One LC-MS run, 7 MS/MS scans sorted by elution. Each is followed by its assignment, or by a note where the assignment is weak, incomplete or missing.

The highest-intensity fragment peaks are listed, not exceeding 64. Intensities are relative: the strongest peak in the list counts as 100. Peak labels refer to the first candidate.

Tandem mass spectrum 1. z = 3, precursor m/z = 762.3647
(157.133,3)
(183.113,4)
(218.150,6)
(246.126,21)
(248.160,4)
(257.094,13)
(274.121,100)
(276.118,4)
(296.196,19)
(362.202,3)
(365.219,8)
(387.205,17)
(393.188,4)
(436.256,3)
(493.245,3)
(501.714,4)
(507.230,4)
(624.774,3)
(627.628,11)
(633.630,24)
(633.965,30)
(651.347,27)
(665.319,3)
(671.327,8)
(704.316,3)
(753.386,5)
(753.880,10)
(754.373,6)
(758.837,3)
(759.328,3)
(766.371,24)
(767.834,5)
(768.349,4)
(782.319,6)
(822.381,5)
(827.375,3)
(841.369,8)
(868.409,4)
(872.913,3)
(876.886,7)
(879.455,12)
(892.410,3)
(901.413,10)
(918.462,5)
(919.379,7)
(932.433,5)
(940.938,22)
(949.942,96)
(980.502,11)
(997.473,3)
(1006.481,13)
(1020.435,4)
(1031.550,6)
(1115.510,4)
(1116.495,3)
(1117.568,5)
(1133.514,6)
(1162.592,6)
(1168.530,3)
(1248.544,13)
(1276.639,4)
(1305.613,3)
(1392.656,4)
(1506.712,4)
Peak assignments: {"183.113": "y(3)++", "218.150": "y(2)+", "246.126": "a(2)+", "274.121": "b(2)+", "365.219": "y(3)+", "387.205": "b(3)+", "393.188": "internal PGTH", "436.256": "y(4)+", "507.230": "internal PGTHN", "633.630": "y(19)+++", "633.965": "y(19)+++ iso1", "651.347": "y(7)+", "671.327": "y(20)+++", "766.371": "y(8)+", "822.381": "y(16)++", "872.913": "y(17)++", "879.455": "y(9)+", "892.410": "y(18)-H2O++", "901.413": "y(18)++", "940.938": "y(19)-H2O++", "949.942": "y(19)++", "980.502": "y(10)+", "997.473": "y(20)-H2O++", "1006.481": "y(20)++", "1117.568": "y(11)+", "1168.530": "b(11)+", "1305.613": "y(13)+", "1392.656": "y(14)+", "1506.712": "y(15)+"}
Likeliest peptide: IC[Carbamidomethyl]IPGTHNSGMHTLN[Deamidated]GGTAFAK
How sure: 99%
Other possibilities: none
Calculated monoisotopic mass: 2284.0729 Da

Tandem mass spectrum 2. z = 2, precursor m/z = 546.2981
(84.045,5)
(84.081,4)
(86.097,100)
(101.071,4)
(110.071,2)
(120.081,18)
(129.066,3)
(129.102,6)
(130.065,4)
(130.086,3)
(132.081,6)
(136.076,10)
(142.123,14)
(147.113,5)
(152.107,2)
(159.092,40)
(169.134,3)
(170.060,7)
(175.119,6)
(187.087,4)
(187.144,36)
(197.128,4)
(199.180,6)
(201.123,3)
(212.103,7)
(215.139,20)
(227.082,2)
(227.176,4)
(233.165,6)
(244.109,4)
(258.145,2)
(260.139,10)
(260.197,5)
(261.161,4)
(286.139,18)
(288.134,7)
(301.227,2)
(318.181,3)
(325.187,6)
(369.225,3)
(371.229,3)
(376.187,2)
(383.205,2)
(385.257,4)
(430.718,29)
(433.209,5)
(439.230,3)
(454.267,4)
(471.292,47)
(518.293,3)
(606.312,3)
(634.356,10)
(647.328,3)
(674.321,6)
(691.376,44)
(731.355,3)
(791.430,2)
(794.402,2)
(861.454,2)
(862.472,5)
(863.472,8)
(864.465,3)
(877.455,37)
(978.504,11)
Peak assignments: {"84.081": "imm(K-NH3)", "86.097": "imm(L/I)", "129.102": "y(1)-H2O+", "130.086": "y(1)-NH3+", "136.076": "imm(Y)", "147.113": "y(1)+", "159.092": "imm(W)", "187.144": "a(2)+", "197.128": "b(2)-H2O+", "212.103": "internal PN", "215.139": "b(2)+", "244.109": "internal WG", "260.139": "internal TW-CO", "260.197": "y(2)+", "288.134": "internal TW", "325.187": "internal PNL", "383.205": "b(3)-H2O+", "430.718": "y(7)-NH3++", "439.230": "y(7)++", "454.267": "y(4)-NH3+", "471.292": "y(4)+", "634.356": "y(5)+", "691.376": "y(6)+", "877.455": "y(7)+", "978.504": "y(8)+"}
Likeliest peptide: ITWGYPNLK
How sure: 99%
Other possibilities: none
Calculated monoisotopic mass: 1090.5811 Da

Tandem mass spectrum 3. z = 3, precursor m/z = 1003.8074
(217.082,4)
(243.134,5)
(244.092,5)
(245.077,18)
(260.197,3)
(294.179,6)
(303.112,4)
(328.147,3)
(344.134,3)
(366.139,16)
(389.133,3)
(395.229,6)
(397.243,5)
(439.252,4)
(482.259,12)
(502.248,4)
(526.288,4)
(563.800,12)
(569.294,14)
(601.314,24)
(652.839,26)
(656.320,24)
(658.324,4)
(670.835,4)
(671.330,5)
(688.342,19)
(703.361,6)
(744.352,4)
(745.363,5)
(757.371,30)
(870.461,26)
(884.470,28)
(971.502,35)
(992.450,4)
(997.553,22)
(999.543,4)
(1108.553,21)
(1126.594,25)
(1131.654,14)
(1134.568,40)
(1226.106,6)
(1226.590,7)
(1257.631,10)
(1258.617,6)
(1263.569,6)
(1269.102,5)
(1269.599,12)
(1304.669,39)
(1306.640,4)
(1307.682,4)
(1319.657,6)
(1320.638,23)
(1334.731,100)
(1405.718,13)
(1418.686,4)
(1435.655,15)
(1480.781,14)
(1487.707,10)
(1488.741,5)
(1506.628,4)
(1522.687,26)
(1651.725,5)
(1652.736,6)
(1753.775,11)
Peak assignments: {"217.082": "internal ES", "243.134": "internal IE", "294.179": "y(2)+", "303.112": "internal MGN", "389.133": "internal ESN[Deamidated]G", "395.229": "y(3)+", "397.243": "internal SPVI", "439.252": "internal PVIE", "482.259": "y(4)+", "502.248": "b(5)+", "563.800": "b(11)++", "569.294": "y(5)+", "601.314": "b(6)+", "656.320": "y(6)+", "670.835": "b(13)-H2O++", "671.330": "b(7)-NH3+", "688.342": "b(7)+", "744.352": "b(14)++", "757.371": "y(7)+", "870.461": "y(8)+", "884.470": "b(9)+", "971.502": "y(9)+", "997.553": "b(10)+", "1126.594": "b(11)+", "1134.568": "y(10)+", "1257.631": "b(12)+", "1320.638": "y(12)+", "1435.655": "y(13)+", "1487.707": "b(14)+", "1522.687": "y(14)+", "1651.725": "y(15)+", "1652.736": "y(15)+ iso1"}
Likeliest peptide: KMGNAVSPVIEMTESN[Deamidated]GEYTLTSSSTFK
How sure: 90%
Other possibilities: none
Calculated monoisotopic mass: 3008.3995 Da

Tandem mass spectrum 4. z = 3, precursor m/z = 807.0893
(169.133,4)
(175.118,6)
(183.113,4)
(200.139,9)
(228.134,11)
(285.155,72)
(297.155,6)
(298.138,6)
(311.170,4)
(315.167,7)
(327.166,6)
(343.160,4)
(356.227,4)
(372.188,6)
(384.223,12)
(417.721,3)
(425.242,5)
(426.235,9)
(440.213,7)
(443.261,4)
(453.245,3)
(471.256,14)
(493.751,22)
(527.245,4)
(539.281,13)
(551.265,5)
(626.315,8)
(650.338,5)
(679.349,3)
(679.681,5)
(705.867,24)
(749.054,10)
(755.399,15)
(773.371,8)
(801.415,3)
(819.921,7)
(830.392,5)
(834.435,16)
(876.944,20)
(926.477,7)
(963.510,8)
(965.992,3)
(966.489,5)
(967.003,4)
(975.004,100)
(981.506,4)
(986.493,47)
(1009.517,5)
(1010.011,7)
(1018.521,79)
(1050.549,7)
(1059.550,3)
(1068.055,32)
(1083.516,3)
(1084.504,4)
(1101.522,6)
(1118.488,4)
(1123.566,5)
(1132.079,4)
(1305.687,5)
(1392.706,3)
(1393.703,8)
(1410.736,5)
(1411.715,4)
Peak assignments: {"175.118": "y(1)+", "200.139": "internal VQ-CO", "228.134": "internal VQ", "285.155": "b(3)+", "297.155": "internal QVS-H2O", "311.170": "internal PVN", "315.167": "internal QVS", "343.160": "internal VNE", "356.227": "a(4)+", "384.223": "b(4)+", "425.242": "internal EVPV", "440.213": "internal PVNE", "443.261": "a(5)+", "453.245": "b(5)-H2O+", "471.256": "b(5)+", "493.751": "y(7)++", "539.281": "internal PVNEV", "551.265": "y(8)++", "626.315": "internal RPWW", "705.867": "y(11)++", "755.399": "y(12)++", "773.371": "y(5)+", "801.415": "p-NH3+++", "819.921": "y(13)++", "876.944": "y(14)++", "926.477": "y(15)++", "965.992": "y(16)-H2O++", "966.489": "y(16)-NH3++", "975.004": "y(16)++", "986.493": "y(7)+", "1010.011": "y(17)-NH3++", "1018.521": "y(17)++", "1059.550": "y(18)-NH3++", "1068.055": "y(18)++", "1083.516": "y(8)-H2O+", "1084.504": "y(8)-NH3+", "1101.522": "y(8)+", "1123.566": "y(19)-NH3++", "1132.079": "y(19)++", "1392.706": "y(11)-H2O+", "1393.703": "y(11)-NH3+", "1410.736": "y(11)+"}
Likeliest peptide: GVQVSPVNEVPVLN[Deamidated]GRPWWER
How sure: 99%
Other possibilities: none
Calculated monoisotopic mass: 2418.2444 Da

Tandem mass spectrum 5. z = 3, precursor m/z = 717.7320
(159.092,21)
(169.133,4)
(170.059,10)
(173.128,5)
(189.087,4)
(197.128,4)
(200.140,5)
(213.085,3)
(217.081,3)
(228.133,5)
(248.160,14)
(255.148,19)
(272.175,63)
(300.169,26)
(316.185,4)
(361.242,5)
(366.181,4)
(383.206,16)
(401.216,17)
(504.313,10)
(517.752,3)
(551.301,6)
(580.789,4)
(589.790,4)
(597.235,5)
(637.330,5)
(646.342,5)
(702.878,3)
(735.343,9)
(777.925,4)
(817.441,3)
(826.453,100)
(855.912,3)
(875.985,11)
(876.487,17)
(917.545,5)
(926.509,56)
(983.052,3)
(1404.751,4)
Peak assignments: {"159.092": "imm(W)", "169.133": "internal VP-CO", "197.128": "internal VP", "213.085": "internal PN[Deamidated]", "248.160": "y(2)+", "272.175": "a(2)+", "300.169": "b(2)+", "361.242": "y(3)+", "383.206": "b(3)-H2O+", "401.216": "b(3)+", "777.925": "y(15)++", "817.441": "y(16)-H2O++", "826.453": "y(16)++", "875.985": "y(17)++", "876.487": "y(17)++ iso1", "926.509": "y(18)++", "983.052": "y(19)++"}
Likeliest peptide: WITVPGDRPPN[Deamidated]GSLVSLITK
How sure: 70%
Other possibilities: anything else 30%

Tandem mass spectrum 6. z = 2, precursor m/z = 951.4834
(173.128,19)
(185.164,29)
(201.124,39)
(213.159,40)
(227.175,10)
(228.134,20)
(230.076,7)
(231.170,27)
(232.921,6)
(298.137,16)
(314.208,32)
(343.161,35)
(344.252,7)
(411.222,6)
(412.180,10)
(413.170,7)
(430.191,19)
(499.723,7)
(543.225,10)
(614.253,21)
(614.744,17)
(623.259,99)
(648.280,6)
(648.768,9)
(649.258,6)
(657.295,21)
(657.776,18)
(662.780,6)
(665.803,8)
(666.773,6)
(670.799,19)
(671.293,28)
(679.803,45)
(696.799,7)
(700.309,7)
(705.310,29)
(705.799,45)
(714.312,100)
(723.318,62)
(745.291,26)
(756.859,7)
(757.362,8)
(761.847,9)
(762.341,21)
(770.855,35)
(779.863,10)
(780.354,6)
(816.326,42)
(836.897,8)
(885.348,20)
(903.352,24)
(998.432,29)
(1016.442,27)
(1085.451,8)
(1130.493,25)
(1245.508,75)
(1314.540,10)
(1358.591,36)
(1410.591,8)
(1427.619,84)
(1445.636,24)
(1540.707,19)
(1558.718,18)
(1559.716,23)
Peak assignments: {"173.128": "internal SL-CO", "201.124": "internal SL", "213.159": "y(2)-H2O+", "227.175": "internal IL", "228.134": "internal LN", "230.076": "internal ND", "231.170": "y(2)+", "314.208": "internal ISI", "343.161": "internal LND", "344.252": "y(3)+", "430.191": "internal SLND", "499.723": "b(10)-H2O++", "543.225": "b(5)+", "614.253": "b(12)-H2O++", "614.744": "b(12)-NH3++", "623.259": "b(12)++", "670.799": "b(13)-H2O++", "671.293": "b(13)-NH3++", "679.803": "b(13)++", "714.312": "b(14)-H2O++", "723.318": "b(14)++", "745.291": "b(7)+", "770.855": "b(15)-H2O++", "779.863": "b(15)++", "816.326": "b(8)+", "885.348": "b(9)-H2O+", "903.352": "b(9)+", "998.432": "b(10)-H2O+", "1016.442": "b(10)+", "1130.493": "b(11)+", "1245.508": "b(12)+", "1358.591": "b(13)+", "1427.619": "b(14)-H2O+", "1445.636": "b(14)+", "1540.707": "b(15)-H2O+", "1558.718": "b(15)+", "1559.716": "b(15)+ iso1"}
Likeliest peptide: GYNHASDASLNDISILVL
How sure: 99%
Other possibilities: none
Calculated monoisotopic mass: 1900.9531 Da

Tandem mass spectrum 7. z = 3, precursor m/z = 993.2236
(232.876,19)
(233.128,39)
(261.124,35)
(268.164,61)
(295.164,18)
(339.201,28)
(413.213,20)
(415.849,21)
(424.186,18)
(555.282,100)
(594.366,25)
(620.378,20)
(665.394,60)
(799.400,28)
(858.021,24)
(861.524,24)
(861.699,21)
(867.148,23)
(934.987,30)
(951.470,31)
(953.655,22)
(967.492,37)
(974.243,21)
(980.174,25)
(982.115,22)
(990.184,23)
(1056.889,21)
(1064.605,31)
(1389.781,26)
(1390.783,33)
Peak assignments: {"268.164": "internal PAV", "295.164": "y(2)+", "339.201": "internal APAV", "424.186": "internal PYY", "555.282": "y(4)+", "594.366": "b(7)+", "665.394": "b(8)+", "799.400": "y(6)+", "861.524": "b(10)+", "967.492": "y(8)+", "1389.781": "b(16)+", "1390.783": "b(16)+ iso1"}
Likeliest peptide: LAAPAVAAPVPAAFAAPAVAPALPAPFPYYI isolated at M+2
How sure: 90%
Other possibilities: none
Calculated monoisotopic mass: 2974.6361 Da

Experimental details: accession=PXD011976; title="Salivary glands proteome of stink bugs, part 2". Taxon: Nezara viridula. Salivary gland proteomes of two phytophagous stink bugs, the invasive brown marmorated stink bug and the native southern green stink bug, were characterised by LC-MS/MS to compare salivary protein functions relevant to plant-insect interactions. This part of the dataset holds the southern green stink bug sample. Experimental condition: material: salivary glands; sex and stage: mature female; extract: soluble protein extract, trypsin digest. The peptides come from proteins digested with trypsin. Spectrometer: Q Exactive Plus.